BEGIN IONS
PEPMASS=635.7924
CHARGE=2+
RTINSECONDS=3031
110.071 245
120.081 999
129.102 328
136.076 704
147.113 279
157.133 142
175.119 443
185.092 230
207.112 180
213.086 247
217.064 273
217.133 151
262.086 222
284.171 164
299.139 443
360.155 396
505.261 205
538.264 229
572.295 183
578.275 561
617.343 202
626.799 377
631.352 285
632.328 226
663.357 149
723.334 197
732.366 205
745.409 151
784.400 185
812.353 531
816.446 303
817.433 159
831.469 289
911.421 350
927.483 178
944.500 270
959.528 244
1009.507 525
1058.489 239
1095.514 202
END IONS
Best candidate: DPFVC[Methylthio]HIEHK
Match probability: 0.99
PTMs: methylthio (MMTS) blocking on C5; Formula: C56H83N15O15S2; Theoretical neutral mass: 1269.5634 Da; Precursor error: +5.3 ppm; Share of listed intensity explained: 40%; Backbone bonds with an ion: 7 of 9; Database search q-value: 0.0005; From protein: Zinc-alpha-2-glycoprotein (Azgp1, Q63678); Neutral mass: 1269.570 Da
Assignments: Imm-F = 120.081 | y9++ = 578.275 | y6 = 812.353 | b3 = 360.155 | y7 = 911.421 | y1-H2O = 129.102 | y1 = 147.113 | b2 = 213.086 | Imm-H = 110.071 | y8 = 1058.489 | a2 = 185.092 | y2 = 284.171 | y5 = 663.357

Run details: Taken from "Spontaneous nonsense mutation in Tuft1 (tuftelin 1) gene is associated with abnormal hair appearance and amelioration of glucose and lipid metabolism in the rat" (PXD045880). Organism of origin: Rattus norvegicus. Experimental condition: strain: BXH6 recombinant inbred; material: liver; genotype: Tuft1 nonsense mutant. The proteins were cleaved with trypsin. Setup: Orbitrap Exploris 480, HCD.